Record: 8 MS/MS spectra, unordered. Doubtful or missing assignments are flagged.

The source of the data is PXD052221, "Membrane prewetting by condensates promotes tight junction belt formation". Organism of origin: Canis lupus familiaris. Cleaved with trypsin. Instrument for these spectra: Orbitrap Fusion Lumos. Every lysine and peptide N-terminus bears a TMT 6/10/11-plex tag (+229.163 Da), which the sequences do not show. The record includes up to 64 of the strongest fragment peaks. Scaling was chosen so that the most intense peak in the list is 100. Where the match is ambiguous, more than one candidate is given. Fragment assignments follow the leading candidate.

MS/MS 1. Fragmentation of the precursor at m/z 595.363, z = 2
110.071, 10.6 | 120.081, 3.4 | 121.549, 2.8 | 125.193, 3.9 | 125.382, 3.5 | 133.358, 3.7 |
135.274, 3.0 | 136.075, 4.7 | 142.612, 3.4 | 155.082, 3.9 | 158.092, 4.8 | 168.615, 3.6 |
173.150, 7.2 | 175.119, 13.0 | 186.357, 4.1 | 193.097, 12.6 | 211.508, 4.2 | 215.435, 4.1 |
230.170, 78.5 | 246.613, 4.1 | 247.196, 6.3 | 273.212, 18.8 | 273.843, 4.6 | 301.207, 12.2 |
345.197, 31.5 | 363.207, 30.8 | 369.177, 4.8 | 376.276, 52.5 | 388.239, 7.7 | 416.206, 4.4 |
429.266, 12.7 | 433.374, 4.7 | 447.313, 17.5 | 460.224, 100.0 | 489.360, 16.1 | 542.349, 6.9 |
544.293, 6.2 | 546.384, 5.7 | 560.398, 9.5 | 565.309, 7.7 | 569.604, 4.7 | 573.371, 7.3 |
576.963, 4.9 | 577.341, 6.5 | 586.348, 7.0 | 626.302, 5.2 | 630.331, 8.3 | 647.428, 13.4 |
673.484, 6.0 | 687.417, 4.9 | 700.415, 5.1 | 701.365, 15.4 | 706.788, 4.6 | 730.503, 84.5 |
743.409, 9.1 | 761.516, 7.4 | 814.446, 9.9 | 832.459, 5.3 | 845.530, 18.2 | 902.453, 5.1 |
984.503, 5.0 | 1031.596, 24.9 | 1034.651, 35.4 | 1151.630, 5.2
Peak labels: none made
Interpretation: unassigned

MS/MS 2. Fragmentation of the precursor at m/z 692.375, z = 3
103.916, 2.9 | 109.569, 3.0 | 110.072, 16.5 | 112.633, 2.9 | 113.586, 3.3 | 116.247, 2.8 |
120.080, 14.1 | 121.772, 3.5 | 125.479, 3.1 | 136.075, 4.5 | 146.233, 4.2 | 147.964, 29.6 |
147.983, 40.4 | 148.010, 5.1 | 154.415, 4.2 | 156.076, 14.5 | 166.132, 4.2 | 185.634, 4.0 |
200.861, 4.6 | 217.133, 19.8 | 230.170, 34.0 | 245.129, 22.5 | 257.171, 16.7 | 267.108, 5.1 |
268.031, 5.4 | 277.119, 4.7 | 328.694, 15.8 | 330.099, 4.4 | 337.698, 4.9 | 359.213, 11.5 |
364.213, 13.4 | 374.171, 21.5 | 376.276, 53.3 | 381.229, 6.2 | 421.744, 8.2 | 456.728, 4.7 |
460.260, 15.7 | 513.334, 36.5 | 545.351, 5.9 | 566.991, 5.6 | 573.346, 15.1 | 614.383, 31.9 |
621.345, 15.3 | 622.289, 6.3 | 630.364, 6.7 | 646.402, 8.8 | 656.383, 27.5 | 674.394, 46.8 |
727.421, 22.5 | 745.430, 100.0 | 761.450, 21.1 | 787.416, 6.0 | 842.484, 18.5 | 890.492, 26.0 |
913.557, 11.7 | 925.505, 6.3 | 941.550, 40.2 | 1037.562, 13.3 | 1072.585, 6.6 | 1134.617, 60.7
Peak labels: none made
Interpretation: not identified

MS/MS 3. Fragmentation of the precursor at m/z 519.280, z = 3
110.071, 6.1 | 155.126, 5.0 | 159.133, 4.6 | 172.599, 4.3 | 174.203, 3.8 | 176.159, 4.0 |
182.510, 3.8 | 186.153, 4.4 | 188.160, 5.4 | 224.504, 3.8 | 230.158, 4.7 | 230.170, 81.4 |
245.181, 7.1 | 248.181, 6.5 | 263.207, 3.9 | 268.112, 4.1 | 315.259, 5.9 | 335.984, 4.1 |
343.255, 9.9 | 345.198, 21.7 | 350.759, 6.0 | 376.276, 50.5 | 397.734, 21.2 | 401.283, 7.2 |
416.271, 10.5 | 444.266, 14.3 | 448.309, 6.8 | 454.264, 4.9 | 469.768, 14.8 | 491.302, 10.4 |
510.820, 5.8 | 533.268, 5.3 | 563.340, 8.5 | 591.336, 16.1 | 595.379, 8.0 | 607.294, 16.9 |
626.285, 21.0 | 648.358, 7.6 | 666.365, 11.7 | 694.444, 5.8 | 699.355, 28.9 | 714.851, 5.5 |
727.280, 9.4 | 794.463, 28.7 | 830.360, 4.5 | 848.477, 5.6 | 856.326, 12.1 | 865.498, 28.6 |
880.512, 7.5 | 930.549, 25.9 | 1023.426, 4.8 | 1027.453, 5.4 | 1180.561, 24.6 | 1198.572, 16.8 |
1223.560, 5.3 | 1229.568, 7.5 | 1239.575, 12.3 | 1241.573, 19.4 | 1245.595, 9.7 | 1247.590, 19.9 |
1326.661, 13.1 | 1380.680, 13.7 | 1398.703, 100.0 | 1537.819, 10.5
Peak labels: none made
Interpretation: no confident match

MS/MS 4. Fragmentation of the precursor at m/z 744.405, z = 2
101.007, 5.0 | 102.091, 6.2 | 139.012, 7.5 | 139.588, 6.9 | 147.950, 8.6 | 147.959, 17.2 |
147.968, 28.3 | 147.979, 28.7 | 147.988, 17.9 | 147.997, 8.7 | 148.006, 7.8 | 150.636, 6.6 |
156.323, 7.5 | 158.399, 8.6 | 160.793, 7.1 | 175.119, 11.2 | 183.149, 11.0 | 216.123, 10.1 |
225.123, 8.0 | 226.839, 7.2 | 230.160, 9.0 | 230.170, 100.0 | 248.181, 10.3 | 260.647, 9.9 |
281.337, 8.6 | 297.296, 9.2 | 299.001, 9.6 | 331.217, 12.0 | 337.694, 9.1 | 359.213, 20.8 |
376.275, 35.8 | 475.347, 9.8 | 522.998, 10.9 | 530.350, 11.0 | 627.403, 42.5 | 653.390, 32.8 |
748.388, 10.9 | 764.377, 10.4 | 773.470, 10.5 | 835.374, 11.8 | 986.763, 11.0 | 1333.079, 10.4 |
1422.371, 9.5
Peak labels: none made
Interpretation: unknown

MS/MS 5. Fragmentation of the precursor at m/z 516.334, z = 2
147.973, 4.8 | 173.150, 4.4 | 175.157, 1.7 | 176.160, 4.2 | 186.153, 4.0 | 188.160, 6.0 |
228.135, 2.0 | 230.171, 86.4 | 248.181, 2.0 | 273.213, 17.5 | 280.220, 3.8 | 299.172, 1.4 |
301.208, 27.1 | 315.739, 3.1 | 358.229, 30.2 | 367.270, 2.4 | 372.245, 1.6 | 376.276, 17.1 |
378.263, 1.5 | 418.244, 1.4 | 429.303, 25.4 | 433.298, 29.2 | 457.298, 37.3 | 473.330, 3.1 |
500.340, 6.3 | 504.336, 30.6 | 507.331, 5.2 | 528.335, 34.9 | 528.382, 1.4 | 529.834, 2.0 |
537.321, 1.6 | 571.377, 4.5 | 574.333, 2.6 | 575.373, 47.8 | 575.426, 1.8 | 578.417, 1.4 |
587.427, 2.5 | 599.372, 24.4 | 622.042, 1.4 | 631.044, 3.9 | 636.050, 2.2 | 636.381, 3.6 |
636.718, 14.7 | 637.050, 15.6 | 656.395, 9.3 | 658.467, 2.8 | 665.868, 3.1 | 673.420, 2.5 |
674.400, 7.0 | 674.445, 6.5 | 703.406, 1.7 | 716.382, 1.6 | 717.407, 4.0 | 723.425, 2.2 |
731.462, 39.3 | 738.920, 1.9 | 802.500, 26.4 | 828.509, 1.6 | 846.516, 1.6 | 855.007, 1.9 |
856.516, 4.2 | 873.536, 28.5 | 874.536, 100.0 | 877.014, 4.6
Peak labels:
mz,ion
376.28,y1 +K
433.30,y2 +G
504.34,y3 +A
575.37,y4 +A
674.45,y5 +V
731.46,y6 +G
301.21,b1 +A
358.23,b2 +G
457.30,b3 +V
528.34,b4 +A
599.37,b5 +A
656.40,b6 +G
273.21,a1
429.30,a3
500.34,a4
571.38,a5
507.33,precursor-18^2+
228.14,internal GVA
299.17,internal GVAA
230.17,whole tag
Interpretation: AGVAAGK
Reliability: 0.90
Lower-ranked matches: nothing close
Calculated mass: 1030.6541 Da; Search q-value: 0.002

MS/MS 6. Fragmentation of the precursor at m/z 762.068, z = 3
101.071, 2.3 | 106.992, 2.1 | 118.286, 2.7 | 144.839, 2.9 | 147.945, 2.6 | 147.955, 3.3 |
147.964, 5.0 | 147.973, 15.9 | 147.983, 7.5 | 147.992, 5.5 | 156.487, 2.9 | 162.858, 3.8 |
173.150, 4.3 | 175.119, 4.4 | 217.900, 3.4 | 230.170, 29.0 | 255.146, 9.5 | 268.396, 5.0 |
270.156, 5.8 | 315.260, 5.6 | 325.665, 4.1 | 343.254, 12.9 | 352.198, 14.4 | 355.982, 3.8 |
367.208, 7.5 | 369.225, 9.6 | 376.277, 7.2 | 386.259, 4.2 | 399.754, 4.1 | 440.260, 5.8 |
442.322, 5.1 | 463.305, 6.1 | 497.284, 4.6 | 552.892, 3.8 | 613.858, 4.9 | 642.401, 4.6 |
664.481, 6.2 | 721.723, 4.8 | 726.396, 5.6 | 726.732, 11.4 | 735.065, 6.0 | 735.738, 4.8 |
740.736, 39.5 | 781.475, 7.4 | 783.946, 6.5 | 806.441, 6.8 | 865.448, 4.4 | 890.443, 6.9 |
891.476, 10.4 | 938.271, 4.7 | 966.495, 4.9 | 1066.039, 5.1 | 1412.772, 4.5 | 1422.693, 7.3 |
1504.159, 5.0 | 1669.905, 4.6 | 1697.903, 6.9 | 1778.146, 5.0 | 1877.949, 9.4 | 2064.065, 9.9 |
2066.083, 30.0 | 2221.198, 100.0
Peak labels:
mz,ion
175.12,y1 +R
369.23,y3 +PP
440.26,y4 +A
343.25,b1 +I
442.32,b2 +V
642.40,b4 +AE
399.75,b5^2+ +R
1412.77,b12
1697.90,b15 +PTS
255.15,y2-17
352.20,y3-17
865.45,y9-64
966.50,y10-64
1422.69,y15-64
1877.95,y19-64
781.48,b5-17
315.26,a1
1669.91,a15
740.74,precursor-64^3+
230.17,whole tag
Interpretation: IVAERPGTNSTGPTSM[Oxidation]APPR
Reliability: 0.90
Lower-ranked matches: nothing close
Calculated mass: 2283.1844 Da; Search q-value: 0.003; Source protein: Transcription intermediary factor 1-beta (TRIM28, A0A8C0LTK2); Organism: Canis lupus

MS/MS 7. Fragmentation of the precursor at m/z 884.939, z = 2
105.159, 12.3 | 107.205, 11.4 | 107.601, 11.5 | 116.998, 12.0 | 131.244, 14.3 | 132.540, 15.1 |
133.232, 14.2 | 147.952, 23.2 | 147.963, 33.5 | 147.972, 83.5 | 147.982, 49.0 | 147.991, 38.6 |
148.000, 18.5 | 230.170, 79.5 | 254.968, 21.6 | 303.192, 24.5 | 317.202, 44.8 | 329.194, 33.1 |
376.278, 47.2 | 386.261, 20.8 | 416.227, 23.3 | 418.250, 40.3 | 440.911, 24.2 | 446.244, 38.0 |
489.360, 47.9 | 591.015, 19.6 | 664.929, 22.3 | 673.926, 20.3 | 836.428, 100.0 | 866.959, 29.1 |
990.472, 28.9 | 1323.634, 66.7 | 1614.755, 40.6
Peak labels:
mz,ion
329.19,y3 +PGR
416.23,y4 +S
836.43,y8
1323.63,y12
317.20,b1 +S
446.24,b2 +E
990.47,b7
418.25,a2
230.17,whole tag
Interpretation: SEPFQDGYSLSPGR
Reliability: 0.90
Lower-ranked matches: nothing close
Calculated mass: 1767.8631 Da; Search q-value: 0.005

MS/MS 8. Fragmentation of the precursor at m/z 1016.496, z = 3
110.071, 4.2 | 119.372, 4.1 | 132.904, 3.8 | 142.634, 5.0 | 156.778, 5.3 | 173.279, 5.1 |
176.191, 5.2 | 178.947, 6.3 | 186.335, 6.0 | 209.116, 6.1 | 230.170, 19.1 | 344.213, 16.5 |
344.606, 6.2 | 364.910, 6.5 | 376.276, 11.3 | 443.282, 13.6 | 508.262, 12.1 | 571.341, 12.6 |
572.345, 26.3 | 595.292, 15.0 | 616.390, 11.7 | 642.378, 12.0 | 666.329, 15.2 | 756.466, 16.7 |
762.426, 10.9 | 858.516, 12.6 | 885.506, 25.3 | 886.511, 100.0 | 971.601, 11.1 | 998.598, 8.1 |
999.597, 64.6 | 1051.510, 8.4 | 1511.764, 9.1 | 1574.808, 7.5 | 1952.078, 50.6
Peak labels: none made
Interpretation: no reliable match